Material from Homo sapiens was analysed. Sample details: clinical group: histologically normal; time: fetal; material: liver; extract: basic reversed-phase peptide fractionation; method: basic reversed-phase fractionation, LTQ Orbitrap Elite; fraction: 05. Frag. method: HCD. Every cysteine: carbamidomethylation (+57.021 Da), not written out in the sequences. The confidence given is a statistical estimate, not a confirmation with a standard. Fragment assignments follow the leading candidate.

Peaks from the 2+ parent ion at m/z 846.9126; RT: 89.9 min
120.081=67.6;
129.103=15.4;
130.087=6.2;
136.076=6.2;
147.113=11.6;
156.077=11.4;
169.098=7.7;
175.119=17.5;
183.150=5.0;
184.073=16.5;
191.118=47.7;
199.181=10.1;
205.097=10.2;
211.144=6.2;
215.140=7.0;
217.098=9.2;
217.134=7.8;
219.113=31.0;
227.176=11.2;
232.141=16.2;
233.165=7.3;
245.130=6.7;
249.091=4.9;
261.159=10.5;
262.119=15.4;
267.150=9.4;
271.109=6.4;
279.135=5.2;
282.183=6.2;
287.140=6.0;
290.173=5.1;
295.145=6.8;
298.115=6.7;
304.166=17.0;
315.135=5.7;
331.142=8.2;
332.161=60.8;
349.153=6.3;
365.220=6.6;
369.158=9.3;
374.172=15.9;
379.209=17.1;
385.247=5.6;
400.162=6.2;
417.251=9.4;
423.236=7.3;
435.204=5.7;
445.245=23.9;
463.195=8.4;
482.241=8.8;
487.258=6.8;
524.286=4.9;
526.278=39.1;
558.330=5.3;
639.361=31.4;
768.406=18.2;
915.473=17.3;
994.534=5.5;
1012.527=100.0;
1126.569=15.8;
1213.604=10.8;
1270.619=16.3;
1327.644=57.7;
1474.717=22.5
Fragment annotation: 120.081 [imm. F], 175.119 [y1], 191.118 [a2], 205.097 [internal-FG], 217.134 [internal-PF-CO], 219.113 [b2], 232.141 [y2], 233.165 [internal-IF-CO], 245.130 [internal-PF], 261.159 [internal-IF], 262.119 [internal-FGG], 267.150 [internal-FF-CO], 295.145 [internal-FF], 349.153 [internal-FGGS], 374.172 [internal-PFE], 379.209 [y3], 487.258 [internal-PFEI], 526.278 [y4], 639.361 [y5], 768.406 [y6], 915.473 [y7], 1012.527 [y8], 1126.569 [y9], 1213.604 [y10], 1270.619 [y11], 1327.644 [y12], 1474.717 [y13]
Leading candidate: AFFGGSNPFEIFFGR (99%)
Monoisotopic mass: 1691.8096 Da
Precursor mass error: +0.6 ppm
Cleavages seen: 13 of 14
Protein match: DnaJ homolog subfamily B member 4 (DNAJB4, Q9UDY4)
Observed mass: 1691.811 Da
Residues whose order the peaks leave open: A1-F2